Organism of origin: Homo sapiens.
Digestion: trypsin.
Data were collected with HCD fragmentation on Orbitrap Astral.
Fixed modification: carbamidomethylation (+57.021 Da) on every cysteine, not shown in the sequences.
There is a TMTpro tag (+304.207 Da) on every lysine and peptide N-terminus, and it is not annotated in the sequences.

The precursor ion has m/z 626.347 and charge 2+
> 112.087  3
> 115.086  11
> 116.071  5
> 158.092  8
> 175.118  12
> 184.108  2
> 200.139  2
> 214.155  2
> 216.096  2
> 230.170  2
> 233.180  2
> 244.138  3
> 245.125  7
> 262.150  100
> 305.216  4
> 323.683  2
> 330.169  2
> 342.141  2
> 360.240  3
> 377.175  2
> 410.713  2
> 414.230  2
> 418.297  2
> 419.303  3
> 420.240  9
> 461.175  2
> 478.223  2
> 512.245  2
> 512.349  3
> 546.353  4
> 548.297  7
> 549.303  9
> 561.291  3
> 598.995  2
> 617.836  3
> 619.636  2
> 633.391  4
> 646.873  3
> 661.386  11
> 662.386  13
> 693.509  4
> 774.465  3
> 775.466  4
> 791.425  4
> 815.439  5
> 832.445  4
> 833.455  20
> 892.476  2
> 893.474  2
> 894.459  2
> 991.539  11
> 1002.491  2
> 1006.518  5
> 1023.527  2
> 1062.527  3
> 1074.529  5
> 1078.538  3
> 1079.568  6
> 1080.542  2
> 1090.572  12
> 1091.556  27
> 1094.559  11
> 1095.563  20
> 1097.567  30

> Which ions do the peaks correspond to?
mz,ion
112.09,R-NH3 immonium
158.09,y1-NH3
175.12,y1
244.14,y2-H2O
245.13,y2-NH3
262.15,y2
305.22,tag ion
377.18,y3
420.24,b1
478.22,y4
548.30,b2
617.84,prec-NH3^2
633.39,a3
661.39,b3
774.47,b4
832.45,y7

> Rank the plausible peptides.
DQILTDSR
Est. probability: 99%

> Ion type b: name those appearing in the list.
b1, b2, b3 and b4.